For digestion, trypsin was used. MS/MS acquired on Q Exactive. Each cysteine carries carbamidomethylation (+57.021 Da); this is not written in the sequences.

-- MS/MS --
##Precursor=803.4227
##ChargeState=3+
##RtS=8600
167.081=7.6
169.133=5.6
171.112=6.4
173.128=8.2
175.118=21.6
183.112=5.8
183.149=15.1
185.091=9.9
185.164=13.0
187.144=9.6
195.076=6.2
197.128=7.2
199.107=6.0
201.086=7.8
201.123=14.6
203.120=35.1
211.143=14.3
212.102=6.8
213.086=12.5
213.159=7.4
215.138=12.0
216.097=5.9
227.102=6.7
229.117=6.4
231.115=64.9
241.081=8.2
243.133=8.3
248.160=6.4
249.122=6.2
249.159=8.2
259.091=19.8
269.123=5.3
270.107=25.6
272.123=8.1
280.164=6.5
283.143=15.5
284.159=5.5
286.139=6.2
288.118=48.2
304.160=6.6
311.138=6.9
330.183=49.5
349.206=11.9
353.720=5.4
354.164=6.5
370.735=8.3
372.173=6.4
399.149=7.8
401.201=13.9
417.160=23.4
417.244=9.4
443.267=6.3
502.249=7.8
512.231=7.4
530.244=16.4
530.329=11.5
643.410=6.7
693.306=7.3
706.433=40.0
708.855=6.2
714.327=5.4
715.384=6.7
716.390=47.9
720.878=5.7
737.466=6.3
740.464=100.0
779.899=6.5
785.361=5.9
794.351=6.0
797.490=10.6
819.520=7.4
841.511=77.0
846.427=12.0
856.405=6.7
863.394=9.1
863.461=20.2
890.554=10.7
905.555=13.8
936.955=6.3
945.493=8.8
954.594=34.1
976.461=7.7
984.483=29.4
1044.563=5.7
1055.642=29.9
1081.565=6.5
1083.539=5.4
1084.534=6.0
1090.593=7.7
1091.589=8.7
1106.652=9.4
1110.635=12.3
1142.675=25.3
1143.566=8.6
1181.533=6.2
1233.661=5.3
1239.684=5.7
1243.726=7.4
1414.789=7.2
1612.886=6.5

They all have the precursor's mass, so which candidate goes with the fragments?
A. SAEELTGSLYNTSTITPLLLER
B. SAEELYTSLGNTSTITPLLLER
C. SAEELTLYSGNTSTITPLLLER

Chosen: B (SAEELYTSLGNTSTITPLLLER). Ion types: b and y; matched: 15 for A, 18 for B and 16 for C.

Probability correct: 99%
Fragment matches:
y6: 740.464
y7: 841.511
b3: 288.118
y8: 954.594
y9: 1055.642
b3-H2O: 270.107
y10: 1142.675
b4: 417.160
y1: 175.118
b5: 530.244
y4: 530.329
y3: 417.244
y6²⁺: 370.735
b4-H2O: 399.149
a5: 502.249
b9-H2O: 976.461
y11: 1243.726
b5-H2O: 512.231
b6: 693.306
y13: 1414.789
y5: 643.410
y2: 304.160
internal EEL-H2O: 354.164
internal EEL: 372.173
b7: 794.351